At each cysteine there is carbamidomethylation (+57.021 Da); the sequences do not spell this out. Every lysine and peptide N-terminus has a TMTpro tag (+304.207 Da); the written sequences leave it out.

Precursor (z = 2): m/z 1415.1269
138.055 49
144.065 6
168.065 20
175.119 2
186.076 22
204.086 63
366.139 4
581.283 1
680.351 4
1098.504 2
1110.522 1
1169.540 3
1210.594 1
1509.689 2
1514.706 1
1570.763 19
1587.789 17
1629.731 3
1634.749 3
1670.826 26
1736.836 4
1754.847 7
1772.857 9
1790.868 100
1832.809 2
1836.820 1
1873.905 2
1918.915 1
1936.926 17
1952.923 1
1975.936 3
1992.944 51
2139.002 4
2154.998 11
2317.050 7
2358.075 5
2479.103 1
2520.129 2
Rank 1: N[+1241.4545]ATGMEVGWYR
Certainty: 90%
Molecular formula: C112[13C]7H186N20[15N]2O54S
Calculated mass: 2828.2381 Da
Precursor error: +0.4 ppm
Share of listed intensity explained: 65%
Bond coverage: 5 of 10
Protein: Myelin-oligodendrocyte glycoprotein (Mog, Q63345)
Species: Rattus norvegicus
Labelled peaks:
  138.055 HexNAc fragment
  144.065 HexNAc fragment
  168.065 HexNAc-2H2O
  175.119 y1
  186.076 HexNAc-H2O
  204.086 HexNAc
  366.139 HexHexNAc
  581.283 y4
  680.351 y5
  1098.504 y9
  1169.540 y10
  1587.789 Y0
  1790.868 Y1
  1936.926 Y1+Fuc

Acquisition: This one is from Rattus norvegicus. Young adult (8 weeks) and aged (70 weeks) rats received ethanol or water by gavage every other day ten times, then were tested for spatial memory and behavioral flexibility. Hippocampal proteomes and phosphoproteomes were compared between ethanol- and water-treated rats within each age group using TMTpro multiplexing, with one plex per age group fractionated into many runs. The sample: material: hippocampus; time: young adult (8 weeks old at start); tmt mix: ethanol gavage and water gavage rats; fraction: 22. For digestion, trypsin was used. The experiment used Q Exactive HF as its mass spectrometer.